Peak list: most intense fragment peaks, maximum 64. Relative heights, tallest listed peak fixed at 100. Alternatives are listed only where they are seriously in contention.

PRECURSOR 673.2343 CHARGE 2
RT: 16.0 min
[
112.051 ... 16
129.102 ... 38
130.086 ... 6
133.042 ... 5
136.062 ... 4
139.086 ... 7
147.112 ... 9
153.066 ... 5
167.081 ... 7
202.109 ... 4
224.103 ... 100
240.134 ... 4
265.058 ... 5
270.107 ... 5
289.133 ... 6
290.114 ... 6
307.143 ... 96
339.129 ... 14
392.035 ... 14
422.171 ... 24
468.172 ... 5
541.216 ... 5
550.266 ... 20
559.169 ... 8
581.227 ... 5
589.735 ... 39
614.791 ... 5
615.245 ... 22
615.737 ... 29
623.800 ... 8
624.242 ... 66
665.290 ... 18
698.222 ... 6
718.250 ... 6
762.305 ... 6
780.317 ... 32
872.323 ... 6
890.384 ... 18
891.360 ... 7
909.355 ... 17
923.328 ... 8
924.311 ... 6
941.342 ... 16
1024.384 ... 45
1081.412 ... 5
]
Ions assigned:
147.11: y1 +K
307.14: y2 +C[Carbamidomethyl]
422.17: y3 +D
550.27: y4 +K
665.29: y5 +D
780.32: y6 +D
909.36: y7 +E
1024.38: y8 +D
1081.41: y9 +G
541.22: y9^2
589.74: y10^2 +P
265.06: b2 +S[Phospho]P
924.31: b8
129.10: y1-H2O
130.09: y1-NH3
289.13: y2-H2O
290.11: y2-NH3
762.31: y6-H2O
891.36: y7-H2O
581.23: y10-NH3^2
167.08: b2-H3PO4
224.10: b3-H3PO4
339.13: b4-H3PO4
468.17: b5-H3PO4
698.22: b7-H3PO4
941.34: b9-H3PO4
624.24: precursor-H3PO4^2
270.11: int. PGD
133.04: immonium C(cam)
First choice: S[Phospho]PGDEDDKDC[Carbamidomethyl]K (confidence 0.99)
Monoisotopic mass: 1344.4541 Da | Precursor error: -0.0 ppm | Explained intensity: 79% | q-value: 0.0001 | Neutral mass: 1344.454 Da | Order not fixed by the main ion series: none

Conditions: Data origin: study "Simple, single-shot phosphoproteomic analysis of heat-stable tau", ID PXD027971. Organisms in this study: Macaca mulatta and Rattus norvegicus. Sample conditions: material: dorsolateral prefrontal cortex; time: 7 years of age; age group: young; extract: heat-stable fraction, TiO2 phosphopeptide enrichment. Protein digestion was performed with trypsin. Acquisition instrument: Q Exactive.